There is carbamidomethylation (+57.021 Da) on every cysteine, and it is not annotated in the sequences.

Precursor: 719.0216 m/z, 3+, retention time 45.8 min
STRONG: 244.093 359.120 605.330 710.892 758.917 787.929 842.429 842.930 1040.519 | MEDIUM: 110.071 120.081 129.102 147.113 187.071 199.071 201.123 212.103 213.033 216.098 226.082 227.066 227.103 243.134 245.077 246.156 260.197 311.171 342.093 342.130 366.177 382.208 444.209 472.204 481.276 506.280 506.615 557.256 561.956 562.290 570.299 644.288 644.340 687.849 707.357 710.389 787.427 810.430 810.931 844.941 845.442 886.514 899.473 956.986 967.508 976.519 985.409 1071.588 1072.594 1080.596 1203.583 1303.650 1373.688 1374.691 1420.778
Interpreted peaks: 842.930 (y15^2 M+1); 359.120 (b3); 244.093 (b2); 842.429 (y15^2); 1040.519 (y9); 311.171 (PNV internal); 382.208 (PNVA internal); 216.098 (a2); 1203.583 (y10); 260.197 (y2); 110.071 (immonium H); 147.113 (y1); 481.276 (PNVAV internal); 226.082 (b2-H2O); 644.340 (PNVAVY internal); 129.102 (y1-H2O); 976.519 (y9-CH4SO); 342.093 (b3-NH3); 227.066 (b2-NH3); 472.204 (b4); 444.209 (a4); 1374.691 (y12 M+1); 1373.688 (y12); 810.430 (y15-CH4SO^2)
Best hit: NEDIPNVAVYPHNGM[Oxidation]IDLK
ID confidence: 0.90
Modifications: oxidation on M15
Theoretical neutral mass: 2154.0416 Da
Precursor error: +0.7 ppm
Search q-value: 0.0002
Source protein: Sodium/potassium-transporting ATPase subunit beta-3 (ATP1B3, P54709)
Position in protein: 195-213
Organism: Homo sapiens
Measured neutral mass: 2154.043 Da

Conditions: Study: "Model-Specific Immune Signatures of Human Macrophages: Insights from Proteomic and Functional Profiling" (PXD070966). Organism: Homo sapiens. The study compares the proteomes of primary human blood monocyte-derived macrophages with the macrophage-like cell line models THP-1 and BLaER1. Cells were left untreated or stimulated with IFN-gamma or IL-4 for 6, 24 or 48 hours and analysed by label-free proteomics alongside metabolic assays. These runs are primary macrophages from one donor, IFN-gamma-stimulated or untreated at 48 hours. Conditions of this sample: material: PBMC-derived macrophages; treatment: IFN-gamma; dose: 10 ng/mL; time: 48 h; medium: RPMI-1640 with 5% human serum and M-CSF. The proteins were cleaved with trypsin. The measurements used Orbitrap Exploris 480 as the mass spectrometer and HCD for fragmentation.